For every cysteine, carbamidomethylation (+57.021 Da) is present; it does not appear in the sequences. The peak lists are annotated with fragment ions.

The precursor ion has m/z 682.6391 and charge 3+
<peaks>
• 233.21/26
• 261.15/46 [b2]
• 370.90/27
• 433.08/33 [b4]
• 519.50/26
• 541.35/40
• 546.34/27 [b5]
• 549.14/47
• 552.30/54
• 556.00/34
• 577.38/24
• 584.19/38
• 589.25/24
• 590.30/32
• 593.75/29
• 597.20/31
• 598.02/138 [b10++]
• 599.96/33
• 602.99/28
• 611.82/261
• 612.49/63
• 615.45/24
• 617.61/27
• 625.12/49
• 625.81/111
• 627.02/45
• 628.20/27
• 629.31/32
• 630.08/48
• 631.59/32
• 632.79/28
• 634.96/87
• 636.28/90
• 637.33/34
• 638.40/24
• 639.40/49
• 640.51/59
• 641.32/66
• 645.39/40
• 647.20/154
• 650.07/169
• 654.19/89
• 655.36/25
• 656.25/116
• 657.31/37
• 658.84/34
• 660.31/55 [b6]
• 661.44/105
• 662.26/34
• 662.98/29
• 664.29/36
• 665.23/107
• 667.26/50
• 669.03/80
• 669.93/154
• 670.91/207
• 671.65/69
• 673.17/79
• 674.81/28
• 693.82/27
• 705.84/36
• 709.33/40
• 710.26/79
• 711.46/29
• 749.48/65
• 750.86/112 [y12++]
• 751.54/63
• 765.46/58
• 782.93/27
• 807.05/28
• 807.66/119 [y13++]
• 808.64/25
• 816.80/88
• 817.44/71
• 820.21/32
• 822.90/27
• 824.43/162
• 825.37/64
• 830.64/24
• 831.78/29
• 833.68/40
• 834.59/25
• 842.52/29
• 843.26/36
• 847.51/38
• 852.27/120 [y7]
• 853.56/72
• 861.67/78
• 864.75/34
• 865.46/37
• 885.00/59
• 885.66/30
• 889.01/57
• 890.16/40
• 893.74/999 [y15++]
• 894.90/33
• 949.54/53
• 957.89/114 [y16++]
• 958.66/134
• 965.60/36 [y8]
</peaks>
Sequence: MEGDLNEM[Dioxidation]EIQLNHANR
Probability: 0.90
Formula: C81H132N26O32S2; Precursor mass error: +0.6 ppm; Share of listed intensity explained: 26%; Cleavages seen: 7 of 16; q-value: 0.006; Measured neutral mass: 2044.895 Da; Order not shown by the fragments: G3-D4, E7-E9, Q11-R17

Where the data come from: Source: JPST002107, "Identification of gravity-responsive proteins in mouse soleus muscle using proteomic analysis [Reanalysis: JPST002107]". The sample was taken from Mus musculus. Sample conditions: strain: C57BL/6J; material: soleus muscle; treatment: hypergravity. Proteins were digested with trypsin. Spectra from LTQ Orbitrap Elite. Fragments were measured at unit resolution, so match them within 0.5 m/z.